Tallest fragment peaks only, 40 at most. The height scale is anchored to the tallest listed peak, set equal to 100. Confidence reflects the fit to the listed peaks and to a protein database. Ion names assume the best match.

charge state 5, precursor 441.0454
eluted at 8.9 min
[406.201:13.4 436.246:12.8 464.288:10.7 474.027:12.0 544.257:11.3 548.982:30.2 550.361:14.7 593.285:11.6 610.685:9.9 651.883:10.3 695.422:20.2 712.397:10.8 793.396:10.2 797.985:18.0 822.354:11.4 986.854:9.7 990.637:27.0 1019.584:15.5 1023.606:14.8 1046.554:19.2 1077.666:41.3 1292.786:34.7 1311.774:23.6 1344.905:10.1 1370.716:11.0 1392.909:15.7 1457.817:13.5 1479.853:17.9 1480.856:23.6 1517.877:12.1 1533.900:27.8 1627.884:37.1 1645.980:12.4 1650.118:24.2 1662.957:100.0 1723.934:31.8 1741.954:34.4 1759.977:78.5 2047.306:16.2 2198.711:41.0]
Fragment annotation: y15 at 1662.957 | y16 at 1759.977 | y9 at 1077.666 | y11 at 1292.786 | y16-H2O at 1741.954 | y14 at 1533.900 | y8 at 990.637 | y12²⁺ at 695.422 | y4 at 550.361
ID: SGPLSPEGSPSKSPSKKKKKF
Estimated confidence: fairly confident, 90%
Modifications: none; Chemical formula: C98H165N27O30; Calculated mass: 2200.2216 Da; Precursor error: -14.0 ppm; Protein: Beta-adducin (Add2, Q05764); Location: 688-708; Protein's organism: Rattus norvegicus; Precursor neutral mass: 2200.191 Da

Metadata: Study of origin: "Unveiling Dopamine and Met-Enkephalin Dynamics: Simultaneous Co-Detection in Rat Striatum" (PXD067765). The sample derives from Rattus norvegicus. Conditions of this sample: material: striatal slice releasate; extract: C18 microbead capture. A protease was not used on the sample before the peptides were measured. MS used: timsTOF Pro 2.